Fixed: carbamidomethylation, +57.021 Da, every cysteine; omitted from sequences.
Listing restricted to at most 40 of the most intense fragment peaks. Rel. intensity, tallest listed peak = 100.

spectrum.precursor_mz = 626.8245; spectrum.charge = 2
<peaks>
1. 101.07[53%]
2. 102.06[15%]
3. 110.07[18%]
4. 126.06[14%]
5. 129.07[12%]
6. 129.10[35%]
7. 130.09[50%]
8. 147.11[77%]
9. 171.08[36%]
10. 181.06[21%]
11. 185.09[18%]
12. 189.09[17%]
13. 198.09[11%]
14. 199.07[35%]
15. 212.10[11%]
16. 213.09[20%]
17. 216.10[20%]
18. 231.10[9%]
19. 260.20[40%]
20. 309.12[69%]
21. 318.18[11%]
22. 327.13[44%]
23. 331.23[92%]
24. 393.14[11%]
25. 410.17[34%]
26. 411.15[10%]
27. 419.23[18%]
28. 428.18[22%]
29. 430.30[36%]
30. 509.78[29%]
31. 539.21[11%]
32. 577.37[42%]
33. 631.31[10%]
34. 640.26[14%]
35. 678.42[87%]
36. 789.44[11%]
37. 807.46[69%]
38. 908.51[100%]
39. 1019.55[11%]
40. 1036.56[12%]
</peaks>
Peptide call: ESQTETFVAIK (99%)
Bond coverage: 9 of 10
Source protein: Glucose-6-phosphate 1-dehydrogenase (zwf, P56110)
Location: 282-292
Taxon: Helicobacter pylori
Measured neutral mass: 1251.634 Da
Order not shown by the fragments: E1-S2
Fragment matches: {"908.51": "y8", "331.23": "y3", "678.42": "y6", "147.11": "y1", "807.46": "y7", "101.07": "Q immonium", "130.09": "y1-NH3", "327.13": "b3-H2O", "577.37": "y5", "260.20": "y2", "430.30": "y4", "129.10": "y1-H2O", "199.07": "b2-H2O", "509.78": "y9-H2O++", "428.18": "b4-H2O", "216.10": "int(SQ)", "213.09": "int(TE-H2O)", "419.23": "int(TFVA)", "189.09": "a2", "102.06": "a1", "1036.56": "y9", "198.09": "int(SQ-H2O)", "1019.55": "y9-NH3", "318.18": "int(FVA)", "231.10": "int(TE)"}

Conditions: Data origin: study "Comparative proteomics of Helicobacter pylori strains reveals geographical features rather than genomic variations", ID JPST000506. Sample conditions: organism: Helicobacter pylori. The proteins were cleaved with trypsin.